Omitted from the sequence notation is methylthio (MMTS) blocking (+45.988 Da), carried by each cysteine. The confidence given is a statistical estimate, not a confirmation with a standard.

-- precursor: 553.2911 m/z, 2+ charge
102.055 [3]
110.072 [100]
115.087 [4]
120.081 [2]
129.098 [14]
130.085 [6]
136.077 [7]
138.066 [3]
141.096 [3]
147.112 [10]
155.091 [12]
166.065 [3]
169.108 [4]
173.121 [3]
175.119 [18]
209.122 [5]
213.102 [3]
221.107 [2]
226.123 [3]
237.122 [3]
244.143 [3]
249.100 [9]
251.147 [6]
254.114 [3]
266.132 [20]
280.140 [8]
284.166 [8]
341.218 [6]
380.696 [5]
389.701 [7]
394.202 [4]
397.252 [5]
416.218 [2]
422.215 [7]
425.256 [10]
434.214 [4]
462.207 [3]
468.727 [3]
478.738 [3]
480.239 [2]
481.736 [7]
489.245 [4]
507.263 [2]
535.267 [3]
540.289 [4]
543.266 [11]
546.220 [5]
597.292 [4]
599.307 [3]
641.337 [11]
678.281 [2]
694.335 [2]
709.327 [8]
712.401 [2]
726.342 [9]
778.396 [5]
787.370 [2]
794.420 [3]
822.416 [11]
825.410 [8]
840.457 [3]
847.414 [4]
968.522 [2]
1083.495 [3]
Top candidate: HQQLSDLHK (99%)
Calculated monoisotopic mass: 1104.5676 Da
Cleavages seen: 7 of 8
Species: Gallus gallus
Observed mass: 1104.568 Da
Fragment ions:
110.072,Imm-H
130.085,y1-NH3
147.112,y1
249.100,b2-NH3
284.166,y2
397.252,y3
480.239,b8^2+
507.263,b4
599.307,y5
709.327,b6
712.401,y6
794.420,a7
822.416,b7
840.457,y7
968.522,y8

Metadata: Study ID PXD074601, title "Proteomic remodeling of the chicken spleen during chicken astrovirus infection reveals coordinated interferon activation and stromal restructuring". The sample was sourced from Gallus gallus. Spleen homogenized in SDS buffer, FASP digestion with trypsin/LysC after TCEP reduction and MMTS alkylation; nanoAcquity UPLC RP-18 160 min gradient, Q Exactive, data-dependent top-12 MS/MS, label-free quantification. Sample conditions: strain: specific-pathogen-free White Leghorn; material: spleen; time: 4 days post-infection. The protease used was trypsin. Instrument | Q Exactive.